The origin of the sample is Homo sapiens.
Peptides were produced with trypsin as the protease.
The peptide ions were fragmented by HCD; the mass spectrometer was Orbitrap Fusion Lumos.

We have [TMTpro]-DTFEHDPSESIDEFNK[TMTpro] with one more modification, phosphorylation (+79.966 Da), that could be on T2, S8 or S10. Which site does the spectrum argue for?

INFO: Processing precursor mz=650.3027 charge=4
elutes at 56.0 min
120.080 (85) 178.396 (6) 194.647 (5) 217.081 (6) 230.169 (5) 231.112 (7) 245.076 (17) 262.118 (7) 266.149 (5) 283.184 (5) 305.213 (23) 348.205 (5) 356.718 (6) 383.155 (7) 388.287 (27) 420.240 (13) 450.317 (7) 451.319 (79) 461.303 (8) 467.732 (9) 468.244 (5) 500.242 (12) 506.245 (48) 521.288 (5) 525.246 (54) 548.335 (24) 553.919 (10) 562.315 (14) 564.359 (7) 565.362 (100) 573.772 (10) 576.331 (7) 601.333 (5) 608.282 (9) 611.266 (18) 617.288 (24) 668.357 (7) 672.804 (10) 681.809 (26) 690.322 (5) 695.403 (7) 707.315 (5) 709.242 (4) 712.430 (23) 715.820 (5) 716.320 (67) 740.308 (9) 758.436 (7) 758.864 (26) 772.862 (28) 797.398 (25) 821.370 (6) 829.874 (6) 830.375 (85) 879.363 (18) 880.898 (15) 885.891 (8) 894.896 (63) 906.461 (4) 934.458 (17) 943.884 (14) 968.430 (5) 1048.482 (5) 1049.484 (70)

For b8++ at 617.288 and b9++ at 681.809, S10 gives a match and placement on S8 gives none. The ion evidence from b6++ at 525.246, b9++ at 681.809 and b6+ at 1049.484 matches a modified S10 and not a modification on T2. Position of the modification: S10. Written out: [TMTpro]-DTFEHDPSES[Phospho]IDEFNK[TMTpro].

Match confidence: 0.85
Competing matches: [TMTpro]-DTFEHDPS[Phospho]ESIDEFNK[TMTpro], 0.15
Matched peaks (first sequence): y1+ at 451.319; y2+ at 565.362; y2++ at 283.184; y3+ at 712.430; y3++ at 356.718; b1+ at 420.240; b2+ at 521.288; b3+ at 668.357; b4+ at 797.398; b5+ at 934.458; b5++ at 467.732; b6+ at 1049.484; b6++ at 525.246; b7++ at 573.772; b8++ at 617.288; b9++ at 681.809; b12++ at 879.363; b13++ at 943.884; y2-NH3+ at 548.335; y3-NH3+ at 695.403; y3-NH3++ at 348.205; b8-H2O++ at 608.282; b9-H2O++ at 672.804; b10-H3PO4++ at 716.320; b11-H3PO4++ at 772.862; b12-H3PO4++ at 830.375; b13-H3PO4++ at 894.896; b14-H3PO4++ at 968.430; a5+ at 906.461; int. SE at 217.081; int. DE at 245.076; int. FN at 262.118; int. PSES[Phospho]ID at 709.242; imm. F at 120.080; intact tag at 305.213